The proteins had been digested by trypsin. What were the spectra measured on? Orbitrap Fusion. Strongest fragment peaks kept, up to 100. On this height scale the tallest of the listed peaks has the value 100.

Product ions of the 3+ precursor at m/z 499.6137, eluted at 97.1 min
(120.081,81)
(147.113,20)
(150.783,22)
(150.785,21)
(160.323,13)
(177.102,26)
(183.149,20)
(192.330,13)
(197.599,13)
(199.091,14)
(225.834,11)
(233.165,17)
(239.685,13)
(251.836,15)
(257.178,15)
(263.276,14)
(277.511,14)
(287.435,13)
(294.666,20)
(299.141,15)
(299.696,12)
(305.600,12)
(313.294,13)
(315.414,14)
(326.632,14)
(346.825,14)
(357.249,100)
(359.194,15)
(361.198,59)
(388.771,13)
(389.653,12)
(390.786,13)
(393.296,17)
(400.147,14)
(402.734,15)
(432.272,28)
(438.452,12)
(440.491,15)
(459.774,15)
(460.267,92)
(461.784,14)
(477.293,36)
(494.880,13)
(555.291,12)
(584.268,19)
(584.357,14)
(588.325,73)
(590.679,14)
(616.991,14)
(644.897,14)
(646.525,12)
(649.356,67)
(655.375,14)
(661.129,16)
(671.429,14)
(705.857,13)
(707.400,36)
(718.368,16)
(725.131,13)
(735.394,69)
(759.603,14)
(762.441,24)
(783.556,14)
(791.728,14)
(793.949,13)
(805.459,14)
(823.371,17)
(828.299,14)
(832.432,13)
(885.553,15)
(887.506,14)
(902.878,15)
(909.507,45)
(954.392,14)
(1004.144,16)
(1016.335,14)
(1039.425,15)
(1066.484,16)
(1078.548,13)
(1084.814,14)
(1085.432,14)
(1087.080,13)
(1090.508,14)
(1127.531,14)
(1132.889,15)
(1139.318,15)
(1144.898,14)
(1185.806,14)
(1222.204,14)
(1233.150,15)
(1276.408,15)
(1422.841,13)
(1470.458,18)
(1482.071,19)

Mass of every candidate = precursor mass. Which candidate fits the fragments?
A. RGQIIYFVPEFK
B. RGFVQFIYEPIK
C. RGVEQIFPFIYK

It is B, RGFVQFIYEPIK.

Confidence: confident, 99%
Peak annotations: 120.081 imm. F, 147.113 y1, 294.666 b5^2+, 357.249 y3, 359.194 b6-H2O^2+, 361.198 b3, 432.272 a4, 460.267 b4, 588.325 b5, 649.356 y5, 707.400 a6, 718.368 b6-NH3, 735.394 b6, 762.441 y6, 909.507 y7